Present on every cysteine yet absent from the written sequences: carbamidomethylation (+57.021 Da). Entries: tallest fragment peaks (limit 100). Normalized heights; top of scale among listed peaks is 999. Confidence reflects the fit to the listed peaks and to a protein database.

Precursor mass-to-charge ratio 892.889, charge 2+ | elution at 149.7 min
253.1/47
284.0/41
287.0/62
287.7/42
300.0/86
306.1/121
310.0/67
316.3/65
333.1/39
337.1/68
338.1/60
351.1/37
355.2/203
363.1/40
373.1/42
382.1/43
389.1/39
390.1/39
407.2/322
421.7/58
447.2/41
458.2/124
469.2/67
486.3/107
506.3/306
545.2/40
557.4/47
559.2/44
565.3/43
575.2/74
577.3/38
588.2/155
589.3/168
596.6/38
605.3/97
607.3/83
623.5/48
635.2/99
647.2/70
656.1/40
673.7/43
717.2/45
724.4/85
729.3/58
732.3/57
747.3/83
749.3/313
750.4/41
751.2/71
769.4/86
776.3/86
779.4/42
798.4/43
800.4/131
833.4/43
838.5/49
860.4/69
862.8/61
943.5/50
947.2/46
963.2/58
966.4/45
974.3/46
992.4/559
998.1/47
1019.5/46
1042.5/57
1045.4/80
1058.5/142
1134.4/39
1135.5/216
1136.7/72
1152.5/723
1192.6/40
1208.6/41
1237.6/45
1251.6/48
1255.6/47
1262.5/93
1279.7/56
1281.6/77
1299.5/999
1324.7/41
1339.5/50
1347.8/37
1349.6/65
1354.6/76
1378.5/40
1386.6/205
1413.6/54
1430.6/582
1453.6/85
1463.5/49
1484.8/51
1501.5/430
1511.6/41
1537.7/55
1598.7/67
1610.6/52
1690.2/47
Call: WPAMFCNENEVTMR - 99%
Modified residues: only the fixed ones; Bonds covered: 12 of 13; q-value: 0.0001
Fragment matches: 284.0 b2+; 306.1 y2+; 337.1 b3-H2O+; 355.2 b3+; 389.1 y3-H2O+; 390.1 y3-NH3+; 407.2 y3+; 458.2 a4+; 486.3 b4+; 506.3 y4+; 605.3 a5+; 635.2 y5+; 732.3 y6-NH3+; 749.3 y6+; 750.4 y6+ M+1; 751.2 y12++; 776.3 b6-NH3+; 860.4 y7-H2O+; 992.4 y8+; 1134.4 y9-H2O+; 1135.5 y9-NH3+; 1152.5 y9+; 1262.5 b10-NH3+; 1281.6 y10-H2O+; 1299.5 y10+; 1378.5 b11+; 1413.6 y11-NH3+; 1430.6 y11+; 1501.5 y12+; 1598.7 y13+; 1610.6 b13+

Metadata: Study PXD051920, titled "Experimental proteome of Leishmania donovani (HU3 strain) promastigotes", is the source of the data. The origin of the sample is Leishmania donovani. Conditions of this sample: strain: HU3; material: promastigote cells; time: mid-logarithmic growth phase; medium: RPMI with 10% fetal bovine serum and hemin. The peptides come from proteins digested with trypsin. MS instrument: LTQ Orbitrap Velos. Fragments were measured at unit resolution, so match them within 0.5 m/z.